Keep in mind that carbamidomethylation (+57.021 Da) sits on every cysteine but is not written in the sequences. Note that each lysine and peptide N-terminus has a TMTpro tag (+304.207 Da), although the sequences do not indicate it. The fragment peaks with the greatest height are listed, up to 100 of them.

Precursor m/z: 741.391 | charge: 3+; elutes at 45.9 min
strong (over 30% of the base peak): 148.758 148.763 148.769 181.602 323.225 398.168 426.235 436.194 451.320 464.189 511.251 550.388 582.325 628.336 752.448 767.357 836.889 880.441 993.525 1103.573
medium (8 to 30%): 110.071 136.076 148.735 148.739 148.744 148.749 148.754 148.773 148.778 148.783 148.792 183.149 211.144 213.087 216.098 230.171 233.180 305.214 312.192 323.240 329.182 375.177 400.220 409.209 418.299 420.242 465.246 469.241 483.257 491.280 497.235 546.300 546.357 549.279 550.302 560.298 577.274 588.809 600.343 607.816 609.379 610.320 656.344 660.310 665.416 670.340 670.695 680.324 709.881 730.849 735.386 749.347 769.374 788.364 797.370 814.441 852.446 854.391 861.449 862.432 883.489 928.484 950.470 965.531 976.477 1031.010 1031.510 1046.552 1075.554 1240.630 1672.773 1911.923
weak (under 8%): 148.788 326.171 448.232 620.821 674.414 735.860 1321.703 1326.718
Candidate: PDGGHLTHGYMSDVK (99%)
PTMs: only the fixed ones
Calculated monoisotopic mass: 2221.1447 Da
Matched intensity: 22%
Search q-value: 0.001
Protein: Serine hydroxymethyltransferase, mitochondrial (Shmt2, Q9CZN7)
Organism: Mus musculus
Peptide ends: one end was not made by the enzyme
Peaks accounted for:
* 451.320 = y1
* 550.388 = y2
* 1103.573 = y7
* 752.448 = y4
* 836.889 = b13^2
* 883.489 = y5
* 670.340 = b10^2
* 588.809 = b9^2
* 110.071 = imm(H)
* 1240.630 = y8
* 305.214 = whole tag
* 735.386 = precursor-H2O^3
* 665.416 = y3
* 1046.552 = y6
* 1672.773 = b13
* 136.076 = imm(Y)
* 560.298 = b8^2
* 620.821 = y8^2
* 735.860 = b11^2

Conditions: The origin of the sample is Mus musculus. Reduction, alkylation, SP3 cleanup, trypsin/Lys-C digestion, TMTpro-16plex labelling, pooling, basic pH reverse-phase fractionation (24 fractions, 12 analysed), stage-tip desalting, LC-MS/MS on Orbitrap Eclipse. Sample conditions: multiplex: pooled TMTpro-16plex channels of mixed experimental conditions. Peptides were produced with trypsin as the protease. Recorded with HCD fragmentation (instrument: Orbitrap Eclipse).